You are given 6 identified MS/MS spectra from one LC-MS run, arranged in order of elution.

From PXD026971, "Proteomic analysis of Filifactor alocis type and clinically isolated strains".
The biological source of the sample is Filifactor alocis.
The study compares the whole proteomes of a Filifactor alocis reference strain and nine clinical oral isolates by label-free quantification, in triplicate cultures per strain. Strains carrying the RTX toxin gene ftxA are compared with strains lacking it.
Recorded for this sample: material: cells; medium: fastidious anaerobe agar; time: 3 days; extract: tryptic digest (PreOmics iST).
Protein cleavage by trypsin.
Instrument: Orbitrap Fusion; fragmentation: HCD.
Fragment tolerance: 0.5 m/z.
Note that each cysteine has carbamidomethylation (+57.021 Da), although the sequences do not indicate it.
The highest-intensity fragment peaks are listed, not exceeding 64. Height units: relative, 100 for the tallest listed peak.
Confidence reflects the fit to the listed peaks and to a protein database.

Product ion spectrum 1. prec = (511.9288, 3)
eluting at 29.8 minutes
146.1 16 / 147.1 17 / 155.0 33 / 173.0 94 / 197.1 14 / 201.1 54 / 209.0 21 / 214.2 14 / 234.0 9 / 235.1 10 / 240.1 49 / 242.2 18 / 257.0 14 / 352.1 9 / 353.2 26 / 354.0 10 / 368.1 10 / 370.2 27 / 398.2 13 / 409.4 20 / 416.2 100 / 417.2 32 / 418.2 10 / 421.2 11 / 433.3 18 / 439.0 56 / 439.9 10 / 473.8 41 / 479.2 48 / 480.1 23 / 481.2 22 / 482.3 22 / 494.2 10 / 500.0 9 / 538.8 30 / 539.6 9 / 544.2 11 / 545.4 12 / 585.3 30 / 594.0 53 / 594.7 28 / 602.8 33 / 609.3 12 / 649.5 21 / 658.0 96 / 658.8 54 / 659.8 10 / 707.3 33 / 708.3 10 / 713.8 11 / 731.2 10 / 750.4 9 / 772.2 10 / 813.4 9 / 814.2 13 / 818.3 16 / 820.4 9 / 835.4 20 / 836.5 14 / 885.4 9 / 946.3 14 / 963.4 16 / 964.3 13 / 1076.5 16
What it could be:
1) AEQQLQQYKPGDK picked at isotope +1	99%
Elemental formula: C66H105N19O23; Backbone bonds with an ion: 9 of 12
Explained peaks: 147.1 y1 +K | 416.2 y4 +PGD | 544.2 y5 +K | 707.3 y6 +Y | 835.4 y7 +Q | 963.4 y8 +Q | 482.3 y8(2+) | 1076.5 y9 +L | 538.8 y9(2+) | 602.8 y10(2+) +Q | 201.1 b2 +AE | 398.2 y4-H2O | 173.0 a2 | 417.2 y4 iso1 | 708.3 y6 iso1 | 836.5 y7 iso1

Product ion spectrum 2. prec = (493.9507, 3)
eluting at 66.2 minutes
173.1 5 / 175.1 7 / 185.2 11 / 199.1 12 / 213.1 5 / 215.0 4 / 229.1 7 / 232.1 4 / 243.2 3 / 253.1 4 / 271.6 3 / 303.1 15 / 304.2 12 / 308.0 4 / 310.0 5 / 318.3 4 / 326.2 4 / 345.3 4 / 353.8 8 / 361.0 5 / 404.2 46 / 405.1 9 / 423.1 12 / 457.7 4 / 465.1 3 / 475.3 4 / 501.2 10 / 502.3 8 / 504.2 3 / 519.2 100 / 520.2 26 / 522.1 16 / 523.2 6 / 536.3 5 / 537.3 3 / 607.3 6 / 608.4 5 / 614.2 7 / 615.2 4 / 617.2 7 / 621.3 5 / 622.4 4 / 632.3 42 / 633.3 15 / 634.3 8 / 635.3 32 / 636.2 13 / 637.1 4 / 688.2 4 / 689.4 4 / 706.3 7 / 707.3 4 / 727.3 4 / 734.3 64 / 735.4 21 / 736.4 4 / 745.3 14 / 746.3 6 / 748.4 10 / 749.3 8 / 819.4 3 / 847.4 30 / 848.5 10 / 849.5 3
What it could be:
1) VLGHDLVLIDTAGR picked at isotope +1	99%
Elemental formula: C65H111N19O20; Backbone bonds with an ion: 10 of 13
Explained peaks: 175.1 y1 +R | 232.1 y2 +G | 303.1 y3 +A | 404.2 y4 +T | 519.2 y5 +D | 632.3 y6 +I | 745.3 y7 +L | 213.1 b2 +VL | 522.1 b5 +GHD | 635.3 b6 +L | 734.3 b7 +V | 847.4 b8 +L | 215.0 y2-NH3 | 501.2 y5-H2O | 504.2 b5-H2O | 617.2 b6-H2O | 185.2 a2 | 423.1 y12(3+) or y8(2+) | 405.1 y4 iso1 | 520.2 y5 iso1 | 523.2 b5 iso1 | 633.3 y6 iso1 | 636.2 b6 iso1 | 735.4 b7 iso1 | 746.3 y7 iso1 | 848.5 b8 iso1

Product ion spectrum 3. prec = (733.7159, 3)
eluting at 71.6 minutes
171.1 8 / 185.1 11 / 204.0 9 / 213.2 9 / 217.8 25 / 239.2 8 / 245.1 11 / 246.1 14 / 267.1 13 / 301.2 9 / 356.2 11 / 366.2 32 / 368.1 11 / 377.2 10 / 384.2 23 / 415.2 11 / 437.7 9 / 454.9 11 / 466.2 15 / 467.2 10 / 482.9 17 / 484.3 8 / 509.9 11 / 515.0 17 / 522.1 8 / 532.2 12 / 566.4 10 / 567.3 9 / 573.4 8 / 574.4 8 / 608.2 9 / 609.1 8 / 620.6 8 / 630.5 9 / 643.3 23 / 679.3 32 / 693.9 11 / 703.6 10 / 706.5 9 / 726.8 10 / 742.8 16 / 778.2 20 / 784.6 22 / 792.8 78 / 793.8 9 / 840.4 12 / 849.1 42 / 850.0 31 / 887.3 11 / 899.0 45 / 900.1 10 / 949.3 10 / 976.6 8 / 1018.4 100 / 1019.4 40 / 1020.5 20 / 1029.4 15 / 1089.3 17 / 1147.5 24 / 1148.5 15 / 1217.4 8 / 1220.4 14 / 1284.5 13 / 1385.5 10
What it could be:
1) EGNTVIVVTHEPEIAAFTNR picked at isotope +2	99%
Elemental formula: C96H153N27O32; Backbone bonds with an ion: 11 of 19
Explained peaks: 608.2 y5 | 679.3 y6 +A | 1018.4 y9 +PEI | 509.9 y9(2+) | 1147.5 y10 +E | 574.4 y10(2+) | 1284.5 y11 +H | 643.3 y11(2+) | 1385.5 y12 +T | 742.8 y13(2+) +V | 792.8 y14(2+) +V | 849.1 y15(2+) +I | 949.3 y17(2+) +TV | 301.2 b3 +EGN | 703.6 b13(2+) | 384.2 b4-H2O | 1019.4 y9 iso1 | 1148.5 y10 iso1

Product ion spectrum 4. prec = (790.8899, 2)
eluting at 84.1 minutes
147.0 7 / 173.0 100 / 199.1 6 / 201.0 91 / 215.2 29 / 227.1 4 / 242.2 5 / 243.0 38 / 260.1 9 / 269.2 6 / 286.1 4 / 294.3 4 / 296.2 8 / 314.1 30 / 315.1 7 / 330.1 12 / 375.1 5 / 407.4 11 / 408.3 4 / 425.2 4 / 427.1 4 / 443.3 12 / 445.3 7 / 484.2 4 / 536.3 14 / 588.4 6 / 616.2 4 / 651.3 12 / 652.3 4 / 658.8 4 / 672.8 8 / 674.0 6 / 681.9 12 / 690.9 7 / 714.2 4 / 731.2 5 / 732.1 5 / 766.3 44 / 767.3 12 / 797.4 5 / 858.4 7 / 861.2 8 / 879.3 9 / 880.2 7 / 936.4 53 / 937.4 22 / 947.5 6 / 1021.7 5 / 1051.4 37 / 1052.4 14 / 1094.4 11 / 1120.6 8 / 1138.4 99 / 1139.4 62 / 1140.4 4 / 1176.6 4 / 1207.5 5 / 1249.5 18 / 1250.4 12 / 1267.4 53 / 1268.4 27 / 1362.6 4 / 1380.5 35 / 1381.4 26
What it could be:
1) SILESN[+0.9840]GIDDEFLK	98%
Elemental formula: C69H109N15O27; Backbone bonds with an ion: 11 of 13
Explained peaks: 147.0 y1 +K | 260.1 y2 +L | 536.3 y4 +EF | 651.3 y5 +D | 766.3 y6 +D | 879.3 y7 +I | 936.4 y8 +G | 1051.4 y9 +N[+0.9840] | 1138.4 y10 +S | 1267.4 y11 +E | 1380.5 y12 +L | 690.9 y12(2+) | 201.0 b2 +SI | 314.1 b3 +L | 443.3 b4 +E | 242.2 y2-H2O | 1249.5 y11-H2O | 1362.6 y12-H2O | 681.9 y12-H2O(2+) | 296.2 b3-H2O | 425.2 b4-H2O | 797.4 b8-H2O | 173.0 a2 | 286.1 a3 | 652.3 y5 iso1 | 767.3 y6 iso1 | 937.4 y8 iso1 | 1052.4 y9 iso1 | 1139.4 y10 iso1 | 1268.4 y11 iso1 | 1381.4 y12 iso1

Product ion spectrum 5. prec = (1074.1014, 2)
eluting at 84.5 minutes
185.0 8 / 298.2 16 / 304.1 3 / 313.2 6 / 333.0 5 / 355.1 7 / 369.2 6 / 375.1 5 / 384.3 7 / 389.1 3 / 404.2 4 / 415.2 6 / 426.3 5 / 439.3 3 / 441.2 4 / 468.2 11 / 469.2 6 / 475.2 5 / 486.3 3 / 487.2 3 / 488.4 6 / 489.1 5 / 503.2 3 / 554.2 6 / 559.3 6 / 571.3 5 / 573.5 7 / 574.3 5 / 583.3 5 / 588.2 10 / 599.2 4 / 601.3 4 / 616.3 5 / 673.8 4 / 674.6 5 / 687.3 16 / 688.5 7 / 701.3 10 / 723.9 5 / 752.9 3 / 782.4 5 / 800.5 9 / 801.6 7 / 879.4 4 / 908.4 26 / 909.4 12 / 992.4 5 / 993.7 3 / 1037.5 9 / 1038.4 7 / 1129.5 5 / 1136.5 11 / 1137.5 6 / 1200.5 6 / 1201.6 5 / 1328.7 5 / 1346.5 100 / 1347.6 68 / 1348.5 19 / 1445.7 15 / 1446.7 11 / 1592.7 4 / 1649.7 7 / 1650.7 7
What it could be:
1) AIIAQGFVPIVEPEVDIHAK picked at isotope +1	99%
Elemental formula: C100H160N24O28; Backbone bonds with an ion: 13 of 19
Explained peaks: 355.1 y3 +HAK | 468.2 y4 +I | 583.3 y5 +D | 908.4 y8 +PEV | 1037.5 y9 +E | 1136.5 y10 +V | 1346.5 y12 +PI | 673.8 y12(2+) | 1445.7 y13 +V | 1592.7 y14 +F | 1649.7 y15 +G | 185.0 b2 +AI | 298.2 b3 +I | 369.2 b4 +A | 554.2 b6 +QG | 701.3 b7 +F | 800.5 b8 +V | 616.3 y11-H2O(2+) | 1328.7 y12-H2O | 782.4 b8-H2O | 879.4 b9-H2O | 992.4 b10-H2O | 909.4 y8 iso1 | 1038.4 y9 iso1 | 1137.5 y10 iso1 | 1347.6 y12 iso1 | 1650.7 y15 iso1

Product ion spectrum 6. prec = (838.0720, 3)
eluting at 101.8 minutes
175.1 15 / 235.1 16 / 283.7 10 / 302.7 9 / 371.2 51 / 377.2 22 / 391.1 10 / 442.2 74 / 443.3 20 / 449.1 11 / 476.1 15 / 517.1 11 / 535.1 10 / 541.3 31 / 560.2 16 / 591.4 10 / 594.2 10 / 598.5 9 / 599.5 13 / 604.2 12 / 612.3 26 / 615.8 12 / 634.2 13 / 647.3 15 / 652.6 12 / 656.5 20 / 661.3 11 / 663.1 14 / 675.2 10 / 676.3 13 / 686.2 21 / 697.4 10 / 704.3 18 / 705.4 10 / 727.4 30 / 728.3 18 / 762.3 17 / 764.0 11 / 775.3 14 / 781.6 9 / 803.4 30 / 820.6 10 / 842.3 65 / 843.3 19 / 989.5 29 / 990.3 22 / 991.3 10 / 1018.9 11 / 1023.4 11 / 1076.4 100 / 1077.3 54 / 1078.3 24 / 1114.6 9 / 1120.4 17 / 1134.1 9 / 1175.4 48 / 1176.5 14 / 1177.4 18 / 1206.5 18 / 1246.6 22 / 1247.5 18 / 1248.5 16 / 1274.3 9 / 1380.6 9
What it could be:
1) FNDVDLVGSN[+0.9840]GFAVSFDDAVAPVR	90%
Elemental formula: C112H166N28O38; Backbone bonds with an ion: 17 of 23
Explained peaks: 175.1 y1 +R | 371.2 y3 +PV | 442.2 y4 +A | 541.3 y5 +V | 612.3 y6 +A | 727.4 y7 +D | 842.3 y8 +D | 989.5 y9 +F | 1076.4 y10 +S | 1175.4 y11 +V | 1246.6 y12 +A | 697.4 y13(2+) +F | 1018.9 y20(2+) | 377.2 b3 +FND | 476.1 b4 +V | 704.3 b6 +DL | 803.4 b7 +V | 762.3 b15(2+) | 1120.4 b22(2+) | 686.2 b6-H2O | 676.3 a6 | 443.3 y4 iso1 | 705.4 b6 iso1 | 728.3 y7 iso1 | 843.3 y8 iso1 | 990.3 y9 iso1 | 1077.3 y10 iso1 | 1176.5 y11 iso1 | 1247.5 y12 iso1